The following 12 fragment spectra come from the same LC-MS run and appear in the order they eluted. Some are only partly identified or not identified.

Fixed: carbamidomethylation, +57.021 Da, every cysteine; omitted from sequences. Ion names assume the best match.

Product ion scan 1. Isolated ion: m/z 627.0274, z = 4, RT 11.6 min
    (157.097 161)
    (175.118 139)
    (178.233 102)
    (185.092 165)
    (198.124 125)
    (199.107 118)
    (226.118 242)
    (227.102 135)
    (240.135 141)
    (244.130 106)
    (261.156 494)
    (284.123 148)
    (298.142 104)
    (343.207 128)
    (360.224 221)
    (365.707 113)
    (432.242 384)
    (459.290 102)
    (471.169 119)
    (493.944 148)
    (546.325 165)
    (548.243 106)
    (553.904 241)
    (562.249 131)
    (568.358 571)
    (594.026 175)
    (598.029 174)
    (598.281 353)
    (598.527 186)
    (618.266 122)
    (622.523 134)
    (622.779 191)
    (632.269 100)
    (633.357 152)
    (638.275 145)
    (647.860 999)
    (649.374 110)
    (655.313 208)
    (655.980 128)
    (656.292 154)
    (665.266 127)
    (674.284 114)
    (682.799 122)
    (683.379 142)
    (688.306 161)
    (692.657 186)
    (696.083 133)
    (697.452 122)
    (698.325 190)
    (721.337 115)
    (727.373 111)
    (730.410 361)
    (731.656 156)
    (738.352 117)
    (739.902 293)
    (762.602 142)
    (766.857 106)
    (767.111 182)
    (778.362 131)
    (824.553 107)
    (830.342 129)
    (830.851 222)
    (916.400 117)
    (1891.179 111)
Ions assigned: 244.13 [y2-17]; 261.16 [y2]; 298.14 [b3-17]; 360.22 [y3]; 365.71 [y7^2]; 459.29 [y4]; 546.33 [y5]; 622.52 [prec-18^4]; 622.78 [prec-18^4 isotope]; 633.36 [y6]; 674.28 [y12-17^2]; 682.80 [y12^2]; 730.41 [y7]; 916.40 [b9-17]
Call: QSVEASGHHAHHQSDS[+79.9663]PSSVVNK (0.50); alternatively QSVEASGHHAHHQS[+79.9663]DSPSSVVNK (0.25); alternatively QSVEAS[+79.9663]GHHAHHQSDSPSSVVNK (0.10); alternatively other (0.15)
The peaks do not settle the modification site.
From protein: DDB1 and CUL4 associated factor 6 (Dcaf6, A0A0A6YVW2) | Position in protein: 22-44 | Protein's organism: Mus musculus

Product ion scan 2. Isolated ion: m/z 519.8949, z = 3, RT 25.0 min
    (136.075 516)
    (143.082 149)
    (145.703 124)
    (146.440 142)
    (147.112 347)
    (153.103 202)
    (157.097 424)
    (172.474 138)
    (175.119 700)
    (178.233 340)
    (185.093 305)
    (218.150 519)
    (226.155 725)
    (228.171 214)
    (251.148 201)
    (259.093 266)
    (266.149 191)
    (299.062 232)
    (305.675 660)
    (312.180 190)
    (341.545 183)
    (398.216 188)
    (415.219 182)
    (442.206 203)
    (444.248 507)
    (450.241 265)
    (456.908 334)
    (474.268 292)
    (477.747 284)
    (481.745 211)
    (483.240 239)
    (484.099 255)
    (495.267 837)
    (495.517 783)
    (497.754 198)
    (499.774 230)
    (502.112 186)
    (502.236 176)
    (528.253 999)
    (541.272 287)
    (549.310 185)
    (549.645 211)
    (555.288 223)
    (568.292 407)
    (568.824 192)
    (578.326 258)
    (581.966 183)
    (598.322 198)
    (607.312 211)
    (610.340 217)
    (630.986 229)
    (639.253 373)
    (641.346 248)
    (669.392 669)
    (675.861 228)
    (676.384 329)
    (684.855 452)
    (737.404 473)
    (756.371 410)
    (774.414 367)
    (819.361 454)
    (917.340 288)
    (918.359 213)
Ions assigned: 136.08 [imm. Y]; 175.12 [y1]; 312.18 [y2]; 442.21 [b4-98]; 528.25 [y4]; 541.27 [b5-98]; 639.25 [b5]; 641.35 [y5]; 756.37 [y6]; 819.36 [b7-98]; 917.34 [b7]
Call: RES[+79.9663]SVYDISEHR (0.55); alternatively RESS[+79.9663]VYDISEHR (0.40)
The peaks do not settle the modification site.
From protein: Glutamate receptor ionotropic, NMDA 2B (Grin2b, Q01097) | Position in protein: 927-938 | Protein's organism: Mus musculus

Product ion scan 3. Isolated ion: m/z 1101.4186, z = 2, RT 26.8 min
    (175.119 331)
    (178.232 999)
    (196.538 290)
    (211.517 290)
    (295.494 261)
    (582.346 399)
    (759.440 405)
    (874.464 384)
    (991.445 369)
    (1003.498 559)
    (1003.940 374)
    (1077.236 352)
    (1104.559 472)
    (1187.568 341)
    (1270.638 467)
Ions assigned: 175.12 [y1]; 759.44 [y6]; 874.46 [y7]; 1003.50 [y8]; 1104.56 [y9]; 1187.57 [y10-18]
Call: GS[+79.9663]TES[+79.9663]CNTTTEDEDLKVR (0.30); alternatively GST[+79.9663]ES[+79.9663]CNTTTEDEDLKVR (0.15); alternatively GS[+79.9663]T[+79.9663]ESCNTTTEDEDLKVR (0.15); alternatively GSTES[+79.9663]CNTT[+79.9663]TEDEDLKVR (0.05); alternatively other (0.35)
The peaks do not settle the modification site.

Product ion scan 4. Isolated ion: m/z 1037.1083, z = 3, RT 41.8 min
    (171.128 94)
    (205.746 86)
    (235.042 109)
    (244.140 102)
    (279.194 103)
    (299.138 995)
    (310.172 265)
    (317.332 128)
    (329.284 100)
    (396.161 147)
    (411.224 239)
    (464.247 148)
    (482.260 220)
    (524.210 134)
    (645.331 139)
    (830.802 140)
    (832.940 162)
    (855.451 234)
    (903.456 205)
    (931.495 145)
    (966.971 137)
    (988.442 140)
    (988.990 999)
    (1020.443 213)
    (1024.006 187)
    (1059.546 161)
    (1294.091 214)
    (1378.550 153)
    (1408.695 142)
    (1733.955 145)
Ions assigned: 299.14 [a2]; 310.17 [y2]; 411.22 [y3]; 464.25 [y4-18]; 482.26 [y4]; 645.33 [y5]; 855.45 [y7]; 903.46 [y17-98^2]; 1408.70 [y13-98]
Call: YYGGGGGGGAAGGGS[+79.9663]PGDKAEGRAS[+79.9663]PLYATYK (0.50); alternatively YY[+79.9663]GGGGGGGAAGGGSPGDKAEGRAS[+79.9663]PLYATYK (0.05); alternatively other (0.45)
The peaks do not settle the modification site.

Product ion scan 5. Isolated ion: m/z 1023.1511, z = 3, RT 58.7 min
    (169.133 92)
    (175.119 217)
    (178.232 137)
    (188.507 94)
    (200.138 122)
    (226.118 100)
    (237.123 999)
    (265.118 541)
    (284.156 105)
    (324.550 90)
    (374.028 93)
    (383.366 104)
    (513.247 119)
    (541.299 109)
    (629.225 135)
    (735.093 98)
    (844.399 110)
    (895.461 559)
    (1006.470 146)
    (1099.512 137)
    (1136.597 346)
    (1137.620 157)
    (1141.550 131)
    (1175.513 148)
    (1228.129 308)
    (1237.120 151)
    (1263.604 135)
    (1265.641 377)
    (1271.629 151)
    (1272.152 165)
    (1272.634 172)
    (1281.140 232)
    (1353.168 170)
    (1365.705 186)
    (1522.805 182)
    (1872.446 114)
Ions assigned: 175.12 [y1]; 237.12 [a2]; 265.12 [b2]; 895.46 [y8]; 1099.51 [b9-98]; 1136.60 [y10]; 1228.13 [y22-98^2]; 1265.64 [y11]; 1271.63 [y23-98^2]; 1353.17 [y24-98^2]; 1522.81 [y14]
Call: TYYSPVYRS[+79.9663]PNHGTVELQGSQTALYR (0.45); alternatively TYYS[+79.9663]PVYRSPNHGTVELQGSQTALYR (0.40)
The peaks do not settle the modification site.
From protein: Plakophilin-4 (Pkp4, Q68FH0) | Position in protein: 418-443 | Protein's organism: Mus musculus

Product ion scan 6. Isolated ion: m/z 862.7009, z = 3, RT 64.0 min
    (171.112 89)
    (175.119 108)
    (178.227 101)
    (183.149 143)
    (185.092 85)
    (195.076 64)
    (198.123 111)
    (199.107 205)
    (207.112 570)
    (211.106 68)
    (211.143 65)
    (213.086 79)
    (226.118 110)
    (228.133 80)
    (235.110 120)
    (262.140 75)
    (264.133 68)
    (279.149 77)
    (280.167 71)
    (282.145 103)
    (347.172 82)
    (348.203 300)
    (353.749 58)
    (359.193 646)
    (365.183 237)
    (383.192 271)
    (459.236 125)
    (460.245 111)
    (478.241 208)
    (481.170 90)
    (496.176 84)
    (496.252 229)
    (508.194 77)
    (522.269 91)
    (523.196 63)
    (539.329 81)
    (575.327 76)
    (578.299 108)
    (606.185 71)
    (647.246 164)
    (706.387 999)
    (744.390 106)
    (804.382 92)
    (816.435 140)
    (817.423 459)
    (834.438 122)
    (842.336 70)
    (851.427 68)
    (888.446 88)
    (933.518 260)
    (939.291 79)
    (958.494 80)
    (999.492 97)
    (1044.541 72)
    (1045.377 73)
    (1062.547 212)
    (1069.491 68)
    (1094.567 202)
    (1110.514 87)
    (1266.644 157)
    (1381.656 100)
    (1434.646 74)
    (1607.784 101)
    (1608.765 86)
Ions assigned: 171.11 [int. PT-28]; 183.15 [int. PL-28]; 185.09 [int. PD-28]; 198.12 [int. QP-28]; 199.11 [int. PT]; 207.11 [a2]; 211.14 [int. PL]; 213.09 [int. PD]; 226.12 [int. QP]; 228.13 [int. VQ]; 235.11 [b2]; 262.14 [y2]; 348.20 [int. PLH]; 359.19 [y3]; 478.24 [y4-18]; 481.17 [int. PTTT[+79.9663]]; 496.25 [y4]; 606.19 [int. PS[+79.9663]PED]; 706.39 [y6]; 804.38 [y14^2]; 816.44 [y7-18]; 817.42 [y7-17]; 834.44 [y7]; 933.52 [y8]; 1044.54 [y9-18]; 1062.55 [y9]; 1266.64 [y11]; 1381.66 [y12]; 1607.78 [y14]
Call: YAPTTT[+79.9663]PS[+79.9663]PEDGFEVQPLHPDK (0.55); alternatively YAPTT[+79.9663]T[+79.9663]PSPEDGFEVQPLHPDK (0.15); alternatively YAPTT[+79.9663]TPS[+79.9663]PEDGFEVQPLHPDK (0.15); alternatively YAPT[+79.9663]TTPS[+79.9663]PEDGFEVQPLHPDK (0.10)
The peaks do not settle the modification site.
From protein: Sodium- and chloride-dependent glycine transporter 1 (Slc6a9, P28571) | Position in protein: 652-673 | Protein's organism: Mus musculus

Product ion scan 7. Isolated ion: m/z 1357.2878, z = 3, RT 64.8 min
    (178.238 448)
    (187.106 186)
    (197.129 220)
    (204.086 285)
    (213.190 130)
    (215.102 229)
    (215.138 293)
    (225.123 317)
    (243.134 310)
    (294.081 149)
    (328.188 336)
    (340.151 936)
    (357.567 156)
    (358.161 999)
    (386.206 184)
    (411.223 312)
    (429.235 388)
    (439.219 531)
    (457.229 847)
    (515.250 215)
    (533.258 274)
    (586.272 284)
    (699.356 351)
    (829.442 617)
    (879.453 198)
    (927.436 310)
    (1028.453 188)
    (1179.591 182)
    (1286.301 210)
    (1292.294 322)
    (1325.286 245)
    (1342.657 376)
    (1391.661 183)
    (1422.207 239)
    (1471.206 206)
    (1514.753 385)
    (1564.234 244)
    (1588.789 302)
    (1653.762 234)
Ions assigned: 187.11 [int. DV-28]; 215.10 [int. DV]; 215.14 [a2]; 225.12 [b2-18]; 243.13 [b2]; 328.19 [int. IDV]; 340.15 [b3-18]; 358.16 [b3]; 386.21 [y3-18]; 429.24 [a4]; 439.22 [b4-18]; 457.23 [b4]; 515.25 [y4-18]; 533.26 [y4]; 699.36 [b6]; 829.44 [y7]; 1391.66 [y27-98^2]
Call: EIDVLEFGESAPAASKENSAAPS[+79.9663]PGRPQSAS[+79.9663]PAKEEQK (0.25); alternatively EIDVLEFGESAPAAS[+79.9663]KENSAAPSPGRPQSAS[+79.9663]PAKEEQK (0.05); alternatively EIDVLEFGESAPAASKENS[+79.9663]AAPSPGRPQSAS[+79.9663]PAKEEQK (0.05); alternatively EIDVLEFGESAPAASKENSAAPSPGRPQS[+79.9663]AS[+79.9663]PAKEEQK (0.05); alternatively other (0.60)
The peaks do not settle the modification site.

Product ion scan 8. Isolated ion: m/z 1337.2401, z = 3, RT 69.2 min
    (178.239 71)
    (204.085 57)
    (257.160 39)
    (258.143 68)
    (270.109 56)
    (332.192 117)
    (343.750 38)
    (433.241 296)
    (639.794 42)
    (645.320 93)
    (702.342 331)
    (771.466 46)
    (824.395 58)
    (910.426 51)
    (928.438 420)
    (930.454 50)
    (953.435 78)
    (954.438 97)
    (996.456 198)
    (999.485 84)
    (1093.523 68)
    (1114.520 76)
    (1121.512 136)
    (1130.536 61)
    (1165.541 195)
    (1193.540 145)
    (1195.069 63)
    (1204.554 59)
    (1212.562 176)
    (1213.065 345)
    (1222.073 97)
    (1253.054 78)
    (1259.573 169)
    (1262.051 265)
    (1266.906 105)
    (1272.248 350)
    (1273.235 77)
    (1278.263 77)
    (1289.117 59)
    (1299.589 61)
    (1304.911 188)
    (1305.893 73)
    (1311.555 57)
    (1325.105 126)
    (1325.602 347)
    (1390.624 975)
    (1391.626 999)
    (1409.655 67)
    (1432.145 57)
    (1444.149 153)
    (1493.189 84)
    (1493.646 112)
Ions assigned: 257.16 [y2-18]; 258.14 [y2-17]; 270.11 [int. PGD]; 332.19 [y3]; 433.24 [y4]; 645.32 [y6]; 702.34 [y7]; 824.40 [b6]; 910.43 [y9-18]; 928.44 [y9]; 953.44 [b7]; 1165.54 [y12-98]; 1193.54 [b21^2]; 1325.11 [b24-98^2]; 1325.60 [b24-98^2 isotope]; 1390.62 [b12]; 1391.63 [b12 isotope]
Call: FEDYLREPAPGDPGCGPEELRPPS[+79.9663]PAS[+79.9663]PEGPDTGQK (0.90)
Matched intensity: 54% | From protein: Oxidation resistance protein 1 (Oxr1, E9Q0A7) | Position in protein: 36-71 | Protein's organism: Mus musculus

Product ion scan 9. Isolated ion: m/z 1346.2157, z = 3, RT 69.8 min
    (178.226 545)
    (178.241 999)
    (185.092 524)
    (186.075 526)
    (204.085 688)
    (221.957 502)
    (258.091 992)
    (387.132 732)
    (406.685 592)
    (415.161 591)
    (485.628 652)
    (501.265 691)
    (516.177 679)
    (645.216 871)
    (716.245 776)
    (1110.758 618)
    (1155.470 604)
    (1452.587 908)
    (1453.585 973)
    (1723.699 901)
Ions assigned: 387.13 [int. PCE]; 501.27 [b6]; 516.18 [int. PCEE]; 645.22 [int. PCEEE]; 1155.47 [y10]; 1452.59 [y13]; 1453.59 [y13 isotope]; 1723.70 [y16]
Call: AASGITNQMSIDELS[+79.9663]PCEEEAPSSPAEDEHNQNGNLD (0.45); alternatively AASGITNQMS[+79.9663]IDELSPCEEEAPSSPAEDEHNQNGNLD (0.10); alternatively other (0.45)
The peaks do not settle the modification site.

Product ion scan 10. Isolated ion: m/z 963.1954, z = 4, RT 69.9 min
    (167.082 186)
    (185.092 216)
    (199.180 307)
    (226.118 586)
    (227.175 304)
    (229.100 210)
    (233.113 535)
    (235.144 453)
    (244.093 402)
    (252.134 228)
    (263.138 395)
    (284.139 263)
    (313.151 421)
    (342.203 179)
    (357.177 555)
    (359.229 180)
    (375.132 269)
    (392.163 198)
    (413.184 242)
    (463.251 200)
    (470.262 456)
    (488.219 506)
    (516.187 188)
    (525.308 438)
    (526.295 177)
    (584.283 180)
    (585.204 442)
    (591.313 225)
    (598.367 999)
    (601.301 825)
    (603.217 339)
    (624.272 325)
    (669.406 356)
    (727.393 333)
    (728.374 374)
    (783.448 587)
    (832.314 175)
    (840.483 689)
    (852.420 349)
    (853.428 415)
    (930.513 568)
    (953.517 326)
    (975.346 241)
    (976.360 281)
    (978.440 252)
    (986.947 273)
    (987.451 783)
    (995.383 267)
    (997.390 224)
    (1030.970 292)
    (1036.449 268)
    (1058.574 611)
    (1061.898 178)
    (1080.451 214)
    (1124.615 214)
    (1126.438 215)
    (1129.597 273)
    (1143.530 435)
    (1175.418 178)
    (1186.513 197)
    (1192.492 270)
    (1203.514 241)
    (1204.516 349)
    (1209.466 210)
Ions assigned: 463.25 [y4]; 591.31 [y5]; 624.27 [y11-17^2]; 727.39 [b7]; 728.37 [y6]; 840.48 [b8]; 953.52 [y8]; 986.95 [y19-98^2]
Call: KPSLVSDLPWEGASPQSPSFSGSEDSGS[+79.9663]PKHQNTTK (0.25); alternatively KPSLVSDLPWEGAS[+79.9663]PQSPSFSGSEDSGSPKHQNTTK (0.05); alternatively KPSLVSDLPWEGASPQSPSFSGSEDS[+79.9663]GSPKHQNTTK (0.05); alternatively KPSLVSDLPWEGASPQSPS[+79.9663]FSGSEDSGSPKHQNTTK (0.05); alternatively other (0.60)
The peaks do not settle the modification site.

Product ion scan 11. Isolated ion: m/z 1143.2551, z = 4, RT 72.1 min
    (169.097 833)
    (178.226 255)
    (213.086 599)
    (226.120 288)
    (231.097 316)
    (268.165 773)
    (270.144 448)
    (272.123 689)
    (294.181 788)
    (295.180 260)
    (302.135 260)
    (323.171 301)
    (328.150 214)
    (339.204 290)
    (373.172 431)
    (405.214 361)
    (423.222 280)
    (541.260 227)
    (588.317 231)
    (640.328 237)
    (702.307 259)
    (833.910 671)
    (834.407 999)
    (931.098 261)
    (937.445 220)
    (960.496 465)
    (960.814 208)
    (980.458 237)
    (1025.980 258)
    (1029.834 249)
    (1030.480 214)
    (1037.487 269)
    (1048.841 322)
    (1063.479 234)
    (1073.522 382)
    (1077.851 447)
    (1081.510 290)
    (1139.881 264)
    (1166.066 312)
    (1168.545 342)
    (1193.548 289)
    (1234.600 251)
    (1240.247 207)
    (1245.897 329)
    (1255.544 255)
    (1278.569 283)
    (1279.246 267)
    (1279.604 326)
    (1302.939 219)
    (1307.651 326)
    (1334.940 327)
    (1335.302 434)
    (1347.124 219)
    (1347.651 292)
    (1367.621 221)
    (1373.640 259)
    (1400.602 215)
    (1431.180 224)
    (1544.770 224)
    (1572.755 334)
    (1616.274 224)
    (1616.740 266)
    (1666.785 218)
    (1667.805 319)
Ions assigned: 268.17 [int. PAV]; 270.14 [int. TPA]; 272.12 [b3]; 294.18 [y2]; 302.14 [int. AET]; 328.15 [int. ETP]; 339.20 [int. PAVA]; 373.17 [b4]; 405.21 [y3-18]; 423.22 [y3]; 541.26 [b6]; 640.33 [b7]; 833.91 [y14^2]; 834.41 [y14^2 isotope]; 931.10 [y23^3]; 980.46 [y17-98^2]; 1073.52 [y9]; 1367.62 [y35^3]; 1666.79 [y14]
Call: AAETPAVASCWSGPQVS[+79.9663]PEHKELSHS[+79.9663]PPRENSFESSLEFK (0.40); alternatively AAETPAVASCWSGPQVS[+79.9663]PEHKELS[+79.9663]HSPPRENSFESSLEFK (0.15); alternatively AAETPAVAS[+79.9663]CWSGPQVSPEHKELSHS[+79.9663]PPRENSFESSLEFK (0.10); alternatively AAETPAVASCWS[+79.9663]GPQVSPEHKELSHS[+79.9663]PPRENSFESSLEFK (0.10); alternatively other (0.25)
The peaks do not settle the modification site.

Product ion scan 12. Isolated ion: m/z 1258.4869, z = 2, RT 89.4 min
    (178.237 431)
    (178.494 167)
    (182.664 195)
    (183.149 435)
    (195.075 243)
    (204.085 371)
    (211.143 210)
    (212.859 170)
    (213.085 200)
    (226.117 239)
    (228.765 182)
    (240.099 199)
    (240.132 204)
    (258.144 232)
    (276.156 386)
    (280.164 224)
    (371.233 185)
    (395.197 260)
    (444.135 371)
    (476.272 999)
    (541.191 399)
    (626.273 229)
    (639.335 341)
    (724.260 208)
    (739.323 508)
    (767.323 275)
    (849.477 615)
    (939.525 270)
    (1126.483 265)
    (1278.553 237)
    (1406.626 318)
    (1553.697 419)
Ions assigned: 240.10 [b3-18]; 258.14 [y2-18]; 276.16 [y2]; 371.23 [y3-18]; 476.27 [y4]; 639.34 [y5]; 767.32 [b8-98]; 849.48 [y7]; 1406.63 [y12-98]; 1553.70 [y13-98]
Call: [+42.0106]-ASGDDS[+79.9663]PIFEDDES[+79.9663]PLYSLEK (0.85); alternatively [+42.0106]-AS[+79.9663]GDDSPIFEDDES[+79.9663]PLYSLEK (0.05)
The peaks do not settle the modification site.
Matched intensity: 40% | From protein: Fas apoptotic inhibitory molecule 1 (Faim, D3Z3C1) | Position in protein: 2-22 | Protein's organism: Mus musculus

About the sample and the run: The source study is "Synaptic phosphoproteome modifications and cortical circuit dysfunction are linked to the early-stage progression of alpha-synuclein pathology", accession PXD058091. Biological source: Mus musculus. Protein cleavage by trypsin. The spectra come from Orbitrap Fusion Lumos, and fragmentation was by HCD.